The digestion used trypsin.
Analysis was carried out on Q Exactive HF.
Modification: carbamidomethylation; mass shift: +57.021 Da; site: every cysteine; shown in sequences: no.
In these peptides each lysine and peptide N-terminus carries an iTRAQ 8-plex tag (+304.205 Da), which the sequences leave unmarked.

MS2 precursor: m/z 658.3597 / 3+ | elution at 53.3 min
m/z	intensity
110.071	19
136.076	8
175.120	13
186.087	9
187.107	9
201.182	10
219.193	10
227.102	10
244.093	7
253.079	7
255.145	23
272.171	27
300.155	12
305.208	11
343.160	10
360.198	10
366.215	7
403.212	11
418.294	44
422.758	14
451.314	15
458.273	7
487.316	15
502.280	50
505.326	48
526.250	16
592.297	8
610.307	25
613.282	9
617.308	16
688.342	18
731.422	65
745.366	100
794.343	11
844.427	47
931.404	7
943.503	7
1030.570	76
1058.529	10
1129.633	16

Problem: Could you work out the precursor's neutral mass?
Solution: Taking the proton mass 1.00728 off the m/z and then multiplying by 3 gives 1972.057 Da.

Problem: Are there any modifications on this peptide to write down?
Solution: No, nothing to report.

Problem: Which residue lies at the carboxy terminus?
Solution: That is arginine (R).

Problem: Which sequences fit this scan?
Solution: LSPELADVVGADVMPR - 99%

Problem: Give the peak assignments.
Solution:
  745.366 y7
  1030.570 b7
  731.422 b4
  502.280 y4
  505.326 b2
  844.427 y8
  418.294 b1
  272.171 y2
  255.145 y2-NH3
  688.342 y6
  617.308 y5
  526.250 PELAD internal
  1129.633 b8
  487.316 b2-H2O
  175.120 y1
  300.155 y5-H2O++
  403.212 y3
  1058.529 y10
  227.102 PE internal
  343.160 VGAD internal
  943.503 y9
  244.093 GAD internal